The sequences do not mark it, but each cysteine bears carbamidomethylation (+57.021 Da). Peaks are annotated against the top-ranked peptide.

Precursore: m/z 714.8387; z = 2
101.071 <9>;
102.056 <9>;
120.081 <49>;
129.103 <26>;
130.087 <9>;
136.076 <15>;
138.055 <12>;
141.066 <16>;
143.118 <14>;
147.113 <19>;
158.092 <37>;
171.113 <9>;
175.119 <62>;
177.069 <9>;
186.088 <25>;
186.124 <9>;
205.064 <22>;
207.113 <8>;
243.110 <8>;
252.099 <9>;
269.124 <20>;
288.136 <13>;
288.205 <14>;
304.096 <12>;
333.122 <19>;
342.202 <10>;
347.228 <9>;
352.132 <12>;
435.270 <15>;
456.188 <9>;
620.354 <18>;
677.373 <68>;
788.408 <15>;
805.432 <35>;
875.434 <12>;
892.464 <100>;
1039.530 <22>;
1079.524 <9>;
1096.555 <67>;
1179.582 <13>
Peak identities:
892.46 y8
677.37 y6
1096.56 y10
175.12 y1
120.08 immonium F
158.09 a2
805.43 y7
186.09 b2
205.06 M[Oxidation]G internal
1039.53 y9
269.12 b3-CH4SO
333.12 b3
620.35 y5
435.27 y3
788.41 y7-NH3
288.21 y2
875.43 y8-NH3
352.13 M[Oxidation]GF internal
101.07 immonium Q
1079.52 y10-NH3
177.07 M[Oxidation]G-CO internal
243.11 QGG internal
Best hit: NAM[Oxidation]GFSQGGQFLR - 99%
Mods: oxidation on M3; Calculated monoisotopic mass: 1427.6616 Da; Mass error: +0.9 ppm; Matched intensity: 75%; From protein: Palmitoyl-protein thioesterase 1 (PPT1, P50897); Residues: 110-122; Organism: Homo sapiens; Neutral mass: 1427.663 Da; Residues the ladder does not order: N1-A2, G9-Q10

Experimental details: organism=Homo sapiens. HEPES/NP-40 lysis, reduction, alkylation, in-solution trypsin digestion, C18 desalting, SCX fractionation, Fe-IMAC phosphopeptide enrichment; EASY-nLC C18 nano-LC on a Q Exactive, positive-mode DDA top-10 HCD, 110 min gradient. The sample: material: primary macrophages; treatment: influenza A virus infection (H3N2 Udorn); time: 6 h; extract: phosphopeptide enrichment (iron affinity); method: Q Exactive positive DDA top10 HCD, 110 min gradient. MS/MS fragmentation: HCD.